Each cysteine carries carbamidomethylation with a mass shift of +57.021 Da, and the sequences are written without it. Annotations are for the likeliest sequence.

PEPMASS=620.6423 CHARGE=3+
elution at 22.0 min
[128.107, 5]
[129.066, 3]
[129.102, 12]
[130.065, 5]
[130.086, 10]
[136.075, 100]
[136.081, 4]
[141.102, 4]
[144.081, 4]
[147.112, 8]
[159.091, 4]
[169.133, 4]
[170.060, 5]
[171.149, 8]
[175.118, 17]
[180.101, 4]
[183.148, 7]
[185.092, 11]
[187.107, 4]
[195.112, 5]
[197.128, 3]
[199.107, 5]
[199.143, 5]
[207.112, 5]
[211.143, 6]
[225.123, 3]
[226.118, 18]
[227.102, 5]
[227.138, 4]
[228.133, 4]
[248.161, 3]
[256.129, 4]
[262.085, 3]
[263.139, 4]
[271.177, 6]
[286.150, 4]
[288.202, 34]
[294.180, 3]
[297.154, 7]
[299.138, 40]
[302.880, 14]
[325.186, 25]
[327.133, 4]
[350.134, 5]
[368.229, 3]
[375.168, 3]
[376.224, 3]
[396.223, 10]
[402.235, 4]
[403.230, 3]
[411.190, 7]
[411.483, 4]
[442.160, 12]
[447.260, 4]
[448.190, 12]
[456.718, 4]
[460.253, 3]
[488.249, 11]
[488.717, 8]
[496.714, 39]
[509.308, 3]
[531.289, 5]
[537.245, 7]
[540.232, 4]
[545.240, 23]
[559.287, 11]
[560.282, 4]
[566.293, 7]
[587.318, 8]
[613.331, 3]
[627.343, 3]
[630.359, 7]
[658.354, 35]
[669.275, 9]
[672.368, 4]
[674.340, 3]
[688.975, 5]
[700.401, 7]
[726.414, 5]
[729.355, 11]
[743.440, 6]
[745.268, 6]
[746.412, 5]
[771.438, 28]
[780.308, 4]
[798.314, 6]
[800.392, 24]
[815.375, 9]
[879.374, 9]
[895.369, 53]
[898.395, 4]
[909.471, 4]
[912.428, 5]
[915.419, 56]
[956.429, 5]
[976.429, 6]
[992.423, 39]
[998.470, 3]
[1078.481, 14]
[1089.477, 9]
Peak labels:
y1 +K	147.11
y2 +T	248.16
y3 +M(+31.99)	411.19
y4 +E	540.23
y5 +E	669.28
y6 +E	798.31
y7 +P	895.37
y7++	448.19
y8 +P	992.42
y8++	496.71
y9 +P	1089.48
y9++	545.24
b3 +APQ	297.15
b4 +V	396.22
b5 +Y	559.29
b6 +V	658.35
b7 +L	771.44
y1-H2O	129.10
y1-NH3	130.09
y6-H2O	780.31
a2	141.10
a4	368.23
a5	531.29
a6	630.36
a7	743.44
internal LP-CO	183.15
internal PP	195.11
internal PE-CO	199.11
internal LP	211.14
internal PQ	226.12
internal PE	227.10
internal QV	228.13
internal VY	263.14
internal PQV	325.19
internal YVL	376.22
internal PQVY	488.25
internal PQVYV	587.32
internal PQVYVL	700.40
internal PPEEEM(+31.99)	745.27
Imm-Y	136.08
Call: APQVYVLPPPEEEM(+31.99)TK
Probability correct: 0.90
Mods: dioxidation on M14
Calculated mass: 1858.9023 Da
Mass error: +1.5 ppm
Bonds covered: 13 of 15
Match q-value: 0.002
Order not fixed by the main ion series: A1-Q3

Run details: Organism of origin: Mus musculus. Sample details: genotype: wild type; treatment: IgG control pull-down. Cleaved with trypsin. Mass spectrometer Q Exactive, fragmentation HCD.